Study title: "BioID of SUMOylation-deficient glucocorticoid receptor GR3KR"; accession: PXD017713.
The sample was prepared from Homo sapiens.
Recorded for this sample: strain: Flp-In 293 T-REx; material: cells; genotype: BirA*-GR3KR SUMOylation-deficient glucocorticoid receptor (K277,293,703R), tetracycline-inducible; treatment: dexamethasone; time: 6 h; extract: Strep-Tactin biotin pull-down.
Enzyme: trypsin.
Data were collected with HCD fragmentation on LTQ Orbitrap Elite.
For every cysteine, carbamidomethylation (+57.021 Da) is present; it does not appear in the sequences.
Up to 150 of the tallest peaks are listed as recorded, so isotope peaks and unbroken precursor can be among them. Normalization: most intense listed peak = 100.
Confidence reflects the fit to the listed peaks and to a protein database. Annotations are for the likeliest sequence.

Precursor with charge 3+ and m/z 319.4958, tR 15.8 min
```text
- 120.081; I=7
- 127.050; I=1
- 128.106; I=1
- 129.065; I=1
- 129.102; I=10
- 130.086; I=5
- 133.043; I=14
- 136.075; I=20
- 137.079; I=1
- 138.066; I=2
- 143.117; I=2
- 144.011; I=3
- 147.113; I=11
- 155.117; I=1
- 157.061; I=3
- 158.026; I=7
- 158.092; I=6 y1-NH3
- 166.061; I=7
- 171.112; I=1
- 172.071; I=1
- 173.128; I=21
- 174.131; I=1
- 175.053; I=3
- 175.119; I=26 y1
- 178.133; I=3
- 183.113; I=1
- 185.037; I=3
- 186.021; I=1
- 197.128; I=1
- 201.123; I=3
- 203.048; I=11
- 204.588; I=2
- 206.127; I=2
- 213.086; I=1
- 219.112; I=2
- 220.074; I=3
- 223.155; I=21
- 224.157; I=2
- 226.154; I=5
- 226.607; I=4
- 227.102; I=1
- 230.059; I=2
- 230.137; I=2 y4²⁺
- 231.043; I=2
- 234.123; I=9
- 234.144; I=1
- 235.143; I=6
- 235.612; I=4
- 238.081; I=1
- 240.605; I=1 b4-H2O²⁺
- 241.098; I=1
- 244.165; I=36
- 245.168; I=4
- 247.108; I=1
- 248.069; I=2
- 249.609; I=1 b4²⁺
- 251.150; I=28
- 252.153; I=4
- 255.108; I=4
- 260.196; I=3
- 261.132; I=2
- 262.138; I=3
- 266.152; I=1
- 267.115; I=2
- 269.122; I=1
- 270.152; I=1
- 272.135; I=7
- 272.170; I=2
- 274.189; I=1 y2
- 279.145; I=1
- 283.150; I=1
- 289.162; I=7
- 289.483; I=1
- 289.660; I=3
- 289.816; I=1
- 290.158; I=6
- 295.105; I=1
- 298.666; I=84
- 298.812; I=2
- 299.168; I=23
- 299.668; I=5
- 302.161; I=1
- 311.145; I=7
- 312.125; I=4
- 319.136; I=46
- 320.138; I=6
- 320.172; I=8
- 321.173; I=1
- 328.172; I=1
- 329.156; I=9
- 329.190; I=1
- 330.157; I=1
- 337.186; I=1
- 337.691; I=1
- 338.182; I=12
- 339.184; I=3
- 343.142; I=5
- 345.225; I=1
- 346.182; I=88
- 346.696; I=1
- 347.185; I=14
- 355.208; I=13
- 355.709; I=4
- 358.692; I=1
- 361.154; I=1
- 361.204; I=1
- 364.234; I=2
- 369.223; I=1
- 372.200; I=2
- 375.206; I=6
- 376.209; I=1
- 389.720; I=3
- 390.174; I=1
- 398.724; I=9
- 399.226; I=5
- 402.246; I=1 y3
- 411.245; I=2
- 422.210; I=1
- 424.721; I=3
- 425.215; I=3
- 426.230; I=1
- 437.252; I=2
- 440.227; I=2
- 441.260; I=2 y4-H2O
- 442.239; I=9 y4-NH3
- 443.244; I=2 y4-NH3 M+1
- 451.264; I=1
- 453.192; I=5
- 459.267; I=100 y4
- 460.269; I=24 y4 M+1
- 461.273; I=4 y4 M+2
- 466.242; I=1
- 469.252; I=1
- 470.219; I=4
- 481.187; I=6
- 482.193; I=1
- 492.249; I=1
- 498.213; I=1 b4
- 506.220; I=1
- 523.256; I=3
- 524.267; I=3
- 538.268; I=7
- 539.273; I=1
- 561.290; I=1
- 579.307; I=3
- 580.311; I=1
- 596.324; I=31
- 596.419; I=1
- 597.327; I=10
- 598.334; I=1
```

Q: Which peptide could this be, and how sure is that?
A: HSSWGQVR
Est. probability: 0.85

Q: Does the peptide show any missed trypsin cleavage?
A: None were missed.

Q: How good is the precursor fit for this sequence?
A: Against the calculated m/z of 319.4947, the error is +3.3 ppm.

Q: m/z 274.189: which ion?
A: You are looking at y2 at m/z 274.189, which corresponds to the last 2 residues (VR), charge 1+.